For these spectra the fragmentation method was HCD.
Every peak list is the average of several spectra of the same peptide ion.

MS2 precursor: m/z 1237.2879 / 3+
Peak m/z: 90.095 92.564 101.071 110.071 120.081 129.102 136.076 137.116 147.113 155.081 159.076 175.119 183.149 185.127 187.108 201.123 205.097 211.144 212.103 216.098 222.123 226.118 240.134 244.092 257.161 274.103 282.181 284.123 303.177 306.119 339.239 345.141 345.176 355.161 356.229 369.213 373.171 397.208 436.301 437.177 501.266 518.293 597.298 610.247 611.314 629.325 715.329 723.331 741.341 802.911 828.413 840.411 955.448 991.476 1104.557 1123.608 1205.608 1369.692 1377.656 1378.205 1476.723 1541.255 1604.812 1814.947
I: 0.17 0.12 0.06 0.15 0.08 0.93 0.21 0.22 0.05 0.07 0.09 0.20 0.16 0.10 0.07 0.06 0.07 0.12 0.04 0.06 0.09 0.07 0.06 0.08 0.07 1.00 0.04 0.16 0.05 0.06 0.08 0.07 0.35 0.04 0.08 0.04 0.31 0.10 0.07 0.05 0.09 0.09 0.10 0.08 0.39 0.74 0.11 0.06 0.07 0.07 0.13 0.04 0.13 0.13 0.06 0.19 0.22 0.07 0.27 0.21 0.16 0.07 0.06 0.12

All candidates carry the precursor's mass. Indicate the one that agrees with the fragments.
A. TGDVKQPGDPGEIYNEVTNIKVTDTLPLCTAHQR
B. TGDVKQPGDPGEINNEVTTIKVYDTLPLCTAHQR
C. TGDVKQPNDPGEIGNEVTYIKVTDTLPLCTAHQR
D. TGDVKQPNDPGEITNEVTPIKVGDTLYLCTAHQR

Answer: D
b and y ions with a match: 10 for A, 10 for B, 13 for C and 21 for D.

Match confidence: near certain
Peak assignments:
b3: 274.103
b6: 629.325
b6-H2O: 611.314
a4: 345.176
b4: 373.171
y12: 1377.656
y10: 1205.608
imm(Y): 136.076
y25²⁺: 1378.205
y1: 175.119
y13: 1476.723
int(PGE): 284.123
int(PI-CO): 183.149
imm(H): 110.071
b9: 955.448
y8: 991.476
y7: 828.413
y16: 1814.947
int(PI): 211.144
y6: 715.329
int(PGEI): 397.208
b2: 159.076
b5: 501.266
int(PNDPGE): 610.247
int(PIK): 339.239
int(VKQ): 356.229
int(NE): 244.092
y28²⁺: 1541.255
int(TNE): 345.141
y14²⁺: 802.911
int(KQ): 257.161
int(PG): 155.081
y25-NH3²⁺: 1369.692
int(QP): 226.118
y9: 1104.557
imm(Q): 101.071
y14: 1604.812
int(VT): 201.123
int(TN): 216.098
y2: 303.177
int(PN): 212.103
b4-H2O: 355.161
b8: 840.411